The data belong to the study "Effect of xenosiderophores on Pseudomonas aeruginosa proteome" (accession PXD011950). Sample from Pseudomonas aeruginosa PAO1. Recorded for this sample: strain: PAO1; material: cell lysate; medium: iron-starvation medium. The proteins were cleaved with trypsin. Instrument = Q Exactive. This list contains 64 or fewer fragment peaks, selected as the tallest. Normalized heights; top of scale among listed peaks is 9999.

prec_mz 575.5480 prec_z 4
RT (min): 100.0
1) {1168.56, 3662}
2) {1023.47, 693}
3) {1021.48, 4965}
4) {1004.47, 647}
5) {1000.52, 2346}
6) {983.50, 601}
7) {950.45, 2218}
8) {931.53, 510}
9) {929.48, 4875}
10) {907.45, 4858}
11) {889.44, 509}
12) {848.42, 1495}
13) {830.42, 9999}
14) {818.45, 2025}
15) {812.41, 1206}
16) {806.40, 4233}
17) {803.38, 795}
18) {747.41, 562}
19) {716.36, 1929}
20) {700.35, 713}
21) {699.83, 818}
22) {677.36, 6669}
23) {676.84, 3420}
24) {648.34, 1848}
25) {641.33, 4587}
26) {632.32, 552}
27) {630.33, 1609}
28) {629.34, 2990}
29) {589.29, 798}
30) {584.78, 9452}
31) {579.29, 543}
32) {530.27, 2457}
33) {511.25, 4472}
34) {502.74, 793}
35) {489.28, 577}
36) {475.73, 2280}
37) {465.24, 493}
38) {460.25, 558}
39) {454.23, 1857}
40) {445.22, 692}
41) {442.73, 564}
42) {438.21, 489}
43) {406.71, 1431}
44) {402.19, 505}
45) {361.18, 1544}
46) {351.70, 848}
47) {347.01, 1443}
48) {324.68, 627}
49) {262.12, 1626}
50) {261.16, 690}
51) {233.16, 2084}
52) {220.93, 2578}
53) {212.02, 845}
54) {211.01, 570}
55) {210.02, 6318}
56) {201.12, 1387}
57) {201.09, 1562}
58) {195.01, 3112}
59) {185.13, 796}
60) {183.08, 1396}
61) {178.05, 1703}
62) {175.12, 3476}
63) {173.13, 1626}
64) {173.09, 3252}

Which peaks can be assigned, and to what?
y1 = 175.12 | y3 = 361.18 | y4 = 489.28 | y6 = 677.36 | y7 = 806.40 | y8 = 907.45 | y8²⁺ = 454.23 | y9 = 1021.48 | y9²⁺ = 511.25 | y10 = 1168.56 | y10²⁺ = 584.78 | y11²⁺ = 641.33 | y12²⁺ = 676.84 | b2 = 201.09 | b8 = 848.42 | y8-H2O = 889.44 | y8-H2O²⁺ = 445.22 | y9-NH3 = 1004.47 | y9-NH3²⁺ = 502.74 | y11-H2O²⁺ = 632.32 | b2-H2O = 183.08 | b5-H2O = 530.27 | b6-H2O = 629.34 | b8-H2O = 830.42 | b9-H2O = 929.48 | b9-H2O²⁺ = 465.24 | b10-H2O = 1000.52 | a2 = 173.09 | int. AI = 185.13 | int. IF-CO = 233.16 | int. IF = 261.16 | int. FN = 262.12 | int. PLHVSN = 648.34

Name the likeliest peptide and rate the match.
- EAPLHVSNVAIFNTETSKADR 99%

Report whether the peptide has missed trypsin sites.
The sequence shows 1: after K18.